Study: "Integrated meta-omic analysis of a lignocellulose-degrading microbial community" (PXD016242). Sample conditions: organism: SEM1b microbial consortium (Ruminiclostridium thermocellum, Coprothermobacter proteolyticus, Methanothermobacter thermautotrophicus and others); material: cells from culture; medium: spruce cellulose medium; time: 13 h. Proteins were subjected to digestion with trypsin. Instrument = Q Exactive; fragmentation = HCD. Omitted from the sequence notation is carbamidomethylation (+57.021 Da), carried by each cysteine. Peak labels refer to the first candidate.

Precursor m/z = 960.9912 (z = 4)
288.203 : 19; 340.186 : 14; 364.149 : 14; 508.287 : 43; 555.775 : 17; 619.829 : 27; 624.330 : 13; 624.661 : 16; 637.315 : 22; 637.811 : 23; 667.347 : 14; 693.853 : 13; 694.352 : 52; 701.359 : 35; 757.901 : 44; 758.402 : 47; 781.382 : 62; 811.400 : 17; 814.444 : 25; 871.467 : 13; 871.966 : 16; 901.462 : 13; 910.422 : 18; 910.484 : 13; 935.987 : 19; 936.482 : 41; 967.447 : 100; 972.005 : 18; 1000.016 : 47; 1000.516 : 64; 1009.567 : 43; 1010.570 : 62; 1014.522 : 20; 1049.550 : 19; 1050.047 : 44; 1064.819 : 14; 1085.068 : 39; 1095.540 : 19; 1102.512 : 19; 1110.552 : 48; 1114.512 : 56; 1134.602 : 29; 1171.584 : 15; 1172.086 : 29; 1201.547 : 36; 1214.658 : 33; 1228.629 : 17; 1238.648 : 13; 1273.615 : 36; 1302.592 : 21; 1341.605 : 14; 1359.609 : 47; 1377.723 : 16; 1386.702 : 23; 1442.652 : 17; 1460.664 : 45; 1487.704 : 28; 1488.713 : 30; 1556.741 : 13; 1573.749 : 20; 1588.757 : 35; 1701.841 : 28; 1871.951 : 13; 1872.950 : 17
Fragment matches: 288.20 [y2 +LR]; 508.29 [y4 +GY]; 694.35 [y6 +GE]; 781.38 [y7 +S]; 910.42 [y8 +E]; 967.45 [y9 +G]; 1114.51 [y10 +F]; 1201.55 [y11 +S]; 1302.59 [y12 +T]; 1359.61 [y13 +G]; 1460.66 [y14 +T]; 1573.75 [y15 +L]; 1238.65 [b11]; 619.83 [b11++]; 701.36 [b12++ +Y]; 757.90 [b13++ +L]; 814.44 [b14++ +L]; 871.47 [b15++ +N]; 935.99 [b16++ +E]; 624.33 [b16+++]; 1000.02 [b18++ +AG]; 1049.55 [b19++ +V]; 1085.07 [b20++ +A]; 1134.60 [b21++ +V]; 1341.61 [y13-H2O]; 1442.65 [y14-H2O]; 364.15 [int. AEY]; 624.66 [b16+++ M+1]; 758.40 [b13++ M+1]; 871.97 [b15++ M+1]; 936.48 [b16++ M+1]; 1000.52 [b18++ M+1]; 1050.05 [b19++ M+1]
Top candidate: KLNRPSNEVAEYLLNEAGVAVLTGTSFGESGEGYLR
Estimated confidence: 0.99
Modified residues: none
Chemical formula: C168H266N46O57
Matched intensity: 61%
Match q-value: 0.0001
From protein: Aminotransferase (COPRO5265_1194, B5Y9Q5)
Protein positions: 330-365
Taxon: Coprothermobacter proteolyticus
Order not fixed by the main ion series: K1-E11, A17-G18, G31-E32, G33-Y34, L35-R36